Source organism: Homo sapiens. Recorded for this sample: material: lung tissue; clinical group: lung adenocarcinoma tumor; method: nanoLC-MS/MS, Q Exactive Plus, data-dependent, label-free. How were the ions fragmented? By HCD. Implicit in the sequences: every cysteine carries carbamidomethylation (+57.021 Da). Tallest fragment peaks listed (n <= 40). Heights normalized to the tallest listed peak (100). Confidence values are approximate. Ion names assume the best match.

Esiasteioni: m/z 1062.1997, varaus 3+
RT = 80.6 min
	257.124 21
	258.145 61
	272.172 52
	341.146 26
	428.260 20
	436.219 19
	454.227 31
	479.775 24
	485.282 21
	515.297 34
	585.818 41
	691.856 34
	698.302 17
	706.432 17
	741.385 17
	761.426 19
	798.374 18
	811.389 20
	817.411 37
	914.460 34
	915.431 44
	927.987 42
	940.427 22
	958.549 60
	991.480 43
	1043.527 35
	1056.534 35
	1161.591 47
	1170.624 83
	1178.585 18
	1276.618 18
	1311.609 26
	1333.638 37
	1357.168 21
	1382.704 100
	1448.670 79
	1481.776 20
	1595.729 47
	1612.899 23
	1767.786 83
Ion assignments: y4+ 485.282, y8+ 958.549, y8++ 479.775, y10+ +PD 1170.624, y10++ 585.818, y12+ +PD 1382.704, y12++ 691.856, y13+ +V 1481.776, y13++ 741.385, y16++ +PLY 927.987, y21++ 1178.585, y24++ +EDL 1357.168, b2+ +QQ 257.124, b9+ 1056.534, b23++ 1276.618, b3-NH3+ 341.146, b4-NH3+ 454.227, b6-NH3+ 698.302, b7-NH3+ 811.389, b8-NH3+ 940.427, b12-H2O+ 1311.609, int(VAS) 258.145
ID: QQTIEDLEVASDPLYVPDPDPTKFPVNR selected as M+1 (highly likely)
Formula: C142H219N35O48 | Calculated mass: 3182.5772 Da | Matched intensity: 52% | Bond coverage: 11 of 27 | Source protein: DCC-interacting protein 13-alpha (APPL1, Q9UKG1) | Location: 248-275 | Order not shown by the fragments: T3-I4, E5-L7, E8-V9, A10-D12, P13-Y15, P17-D18, P19-D20, P21-K23, P25-R28